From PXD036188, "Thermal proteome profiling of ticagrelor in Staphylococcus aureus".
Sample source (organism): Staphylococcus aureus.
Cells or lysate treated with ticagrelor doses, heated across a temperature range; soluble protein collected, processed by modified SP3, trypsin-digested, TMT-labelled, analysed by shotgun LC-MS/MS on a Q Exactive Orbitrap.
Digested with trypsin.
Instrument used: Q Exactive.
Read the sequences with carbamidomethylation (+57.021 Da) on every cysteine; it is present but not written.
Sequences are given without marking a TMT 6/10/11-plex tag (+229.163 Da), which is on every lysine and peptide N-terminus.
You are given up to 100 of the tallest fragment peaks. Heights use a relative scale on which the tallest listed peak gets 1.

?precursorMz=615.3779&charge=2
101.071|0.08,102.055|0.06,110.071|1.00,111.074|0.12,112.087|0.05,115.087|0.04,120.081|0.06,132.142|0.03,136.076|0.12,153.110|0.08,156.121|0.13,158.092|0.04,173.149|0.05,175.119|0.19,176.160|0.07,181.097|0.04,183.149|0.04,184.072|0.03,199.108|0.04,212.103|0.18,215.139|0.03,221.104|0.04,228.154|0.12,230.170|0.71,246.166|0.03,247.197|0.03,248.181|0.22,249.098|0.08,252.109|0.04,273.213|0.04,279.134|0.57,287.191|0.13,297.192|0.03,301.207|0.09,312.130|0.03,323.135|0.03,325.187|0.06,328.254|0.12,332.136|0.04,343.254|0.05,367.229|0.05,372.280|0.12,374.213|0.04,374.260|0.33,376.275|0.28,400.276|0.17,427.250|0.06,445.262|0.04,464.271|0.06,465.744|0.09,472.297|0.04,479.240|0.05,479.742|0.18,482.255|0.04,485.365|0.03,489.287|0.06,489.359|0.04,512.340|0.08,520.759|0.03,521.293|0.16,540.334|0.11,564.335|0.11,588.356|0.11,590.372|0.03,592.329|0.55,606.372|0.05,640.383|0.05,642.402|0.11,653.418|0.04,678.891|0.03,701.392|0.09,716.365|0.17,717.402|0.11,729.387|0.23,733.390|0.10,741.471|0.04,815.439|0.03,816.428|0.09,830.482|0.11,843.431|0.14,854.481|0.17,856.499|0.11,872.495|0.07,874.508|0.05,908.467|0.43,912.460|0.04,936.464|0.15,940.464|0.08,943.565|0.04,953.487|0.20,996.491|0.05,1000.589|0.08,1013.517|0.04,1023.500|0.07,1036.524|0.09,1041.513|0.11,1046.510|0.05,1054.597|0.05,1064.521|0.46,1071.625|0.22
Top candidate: GLLPEDK (90%)
PTMs: only the fixed ones; Chemical formula: C50[13C]8H98N10[15N]2O16; Monoisotopic mass: 1228.7433 Da; Precursor mass error: -1.7 ppm; Matched intensity: 17%
Assignments:
376.275,y1
717.402,y4
830.482,y5
943.565,y6
287.191,b1
400.276,b2
854.481,b6
372.280,a2
485.365,a3
606.372,p-H2O++
102.055,immonium E
230.170,cleaved tag